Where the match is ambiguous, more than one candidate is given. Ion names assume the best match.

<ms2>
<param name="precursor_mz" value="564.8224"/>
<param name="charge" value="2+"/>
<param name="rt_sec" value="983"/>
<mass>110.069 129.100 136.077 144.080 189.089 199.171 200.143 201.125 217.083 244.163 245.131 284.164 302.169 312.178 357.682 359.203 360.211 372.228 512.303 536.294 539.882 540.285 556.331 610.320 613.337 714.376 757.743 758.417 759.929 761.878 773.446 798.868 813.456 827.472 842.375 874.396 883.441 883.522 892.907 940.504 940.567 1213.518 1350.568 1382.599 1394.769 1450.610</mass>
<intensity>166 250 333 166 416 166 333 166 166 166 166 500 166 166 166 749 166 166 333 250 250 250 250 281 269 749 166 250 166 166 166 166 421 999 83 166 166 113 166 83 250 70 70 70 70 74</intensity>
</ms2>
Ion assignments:
ion	m/z
y2	312.178
y4	512.303
y5	613.337
y6	714.376
y7	827.472
y8	940.567
b2	189.089
b3	302.169
b3-H2O	284.164
imm(H)	110.069
Possible peptides:
* STILTTLSHR: 99%
Precursor error: +0.3 ppm
Explained intensity: 36%
Bond coverage: 6 of 9
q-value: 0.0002
Measured neutral mass: 1127.630 Da
Order not shown by the fragments: S1-T2, L7-S8, H9-R10

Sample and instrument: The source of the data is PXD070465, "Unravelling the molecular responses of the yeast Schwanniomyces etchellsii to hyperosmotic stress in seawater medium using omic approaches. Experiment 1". Peptides were generated by digestion with trypsin. Source instrument: TripleTOF 6600+.